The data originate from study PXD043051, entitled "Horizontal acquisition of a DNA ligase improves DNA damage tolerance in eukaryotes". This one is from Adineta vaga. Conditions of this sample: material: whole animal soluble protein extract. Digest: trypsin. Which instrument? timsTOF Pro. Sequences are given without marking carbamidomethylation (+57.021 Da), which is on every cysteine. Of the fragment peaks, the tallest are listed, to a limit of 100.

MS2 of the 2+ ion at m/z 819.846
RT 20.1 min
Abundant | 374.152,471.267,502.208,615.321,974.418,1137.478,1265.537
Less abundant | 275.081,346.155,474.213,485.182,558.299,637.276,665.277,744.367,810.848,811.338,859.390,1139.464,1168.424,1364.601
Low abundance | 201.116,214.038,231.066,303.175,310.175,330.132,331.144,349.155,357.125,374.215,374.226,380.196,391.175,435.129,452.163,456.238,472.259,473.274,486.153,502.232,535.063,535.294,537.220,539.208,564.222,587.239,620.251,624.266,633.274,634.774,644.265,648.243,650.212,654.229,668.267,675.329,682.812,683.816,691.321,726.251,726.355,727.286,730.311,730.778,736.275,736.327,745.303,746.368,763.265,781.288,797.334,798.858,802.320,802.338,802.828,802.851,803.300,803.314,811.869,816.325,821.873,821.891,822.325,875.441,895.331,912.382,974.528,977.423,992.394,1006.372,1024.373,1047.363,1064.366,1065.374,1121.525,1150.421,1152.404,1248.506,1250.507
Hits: {"CNVQYDDEGSPAQR": "secure, 99%"}
Mods: only the fixed ones | Elemental formula: C65H99N21O27S | Explained intensity: 76% | Order not fixed by the main ion series: C1-N2, Q13-R14
Fragment ions:
- y2, 303.175
- y3, 374.215
- y4, 471.267
- y5, 558.299
- y6, 615.321
- y7, 744.367
- y8, 859.390
- y9, 974.418
- y10, 1137.478
- y11, 1265.537
- y11^2+, 633.274
- y12, 1364.601
- y12^2+, 682.812
- b2, 275.081
- b3, 374.152
- b4, 502.208
- b5, 665.277
- b7, 895.331
- b8, 1024.373
- b10, 1168.424
- y7-18, 726.355
- y11-17, 1248.506
- y11-18^2+, 624.266
- b3-17, 357.125
- b4-17, 485.182
- b5-17, 648.243
- b6-17, 763.265
- b8-18, 1006.372
- b9-17, 1064.366
- b10-18, 1150.421
- a3, 346.155
- a4, 474.213
- a5, 637.276
- p-18^2+, 810.848
- p-17^2+, 811.338
- b9-17 isotope, 1065.374